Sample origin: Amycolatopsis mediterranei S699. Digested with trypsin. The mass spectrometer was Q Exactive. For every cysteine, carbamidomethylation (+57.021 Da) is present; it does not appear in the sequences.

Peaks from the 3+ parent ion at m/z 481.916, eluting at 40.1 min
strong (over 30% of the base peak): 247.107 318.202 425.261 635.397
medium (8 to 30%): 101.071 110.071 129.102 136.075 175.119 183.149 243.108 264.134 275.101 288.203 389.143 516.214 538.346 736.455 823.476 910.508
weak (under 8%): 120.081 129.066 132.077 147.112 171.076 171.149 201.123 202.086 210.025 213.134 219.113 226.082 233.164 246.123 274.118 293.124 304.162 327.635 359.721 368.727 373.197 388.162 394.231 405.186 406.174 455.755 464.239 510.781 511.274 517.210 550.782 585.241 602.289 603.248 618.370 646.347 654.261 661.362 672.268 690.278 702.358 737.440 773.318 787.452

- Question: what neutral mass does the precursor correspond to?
  1442.726 Da, obtained as 3 × (m/z − 1.00728).

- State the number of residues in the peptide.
  12 amino acid residues.

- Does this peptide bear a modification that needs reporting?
  No, there is none to report.

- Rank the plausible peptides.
  * QYNQSSTPLHLR, 99%

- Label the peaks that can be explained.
  175.119 [y1]; 288.203 [y2]; 425.261 [y3]; 213.134 [y3++]; 538.346 [y4]; 635.397 [y5]; 318.202 [y5++]; 368.727 [y6++]; 823.476 [y7]; 910.508 [y8]; 455.755 [y8++]; 406.174 [b3]; 618.370 [y5-NH3]; 359.721 [y6-H2O++]; 510.781 [y9-H2O++]; 511.274 [y9-NH3++]; 274.118 [b2-H2O]; 275.101 [b2-NH3]; 388.162 [b3-H2O]; 389.143 [b3-NH3]; 516.214 [b4-H2O]; 603.248 [b5-H2O]; 690.278 [b6-H2O]; 101.071 [a1]; 264.134 [a2]; 243.108 [internal-NQ]; 110.071 [imm(H)]; 136.075 [imm(Y)]

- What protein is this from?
  Methyltransferase (RAM_02040, A0A9R0NQR2), residues 216 to 227.

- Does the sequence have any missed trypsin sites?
  No missed sites.

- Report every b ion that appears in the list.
  b3.

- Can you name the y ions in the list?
  y1, y2, y3, y4, y5, y6, y7 and y8.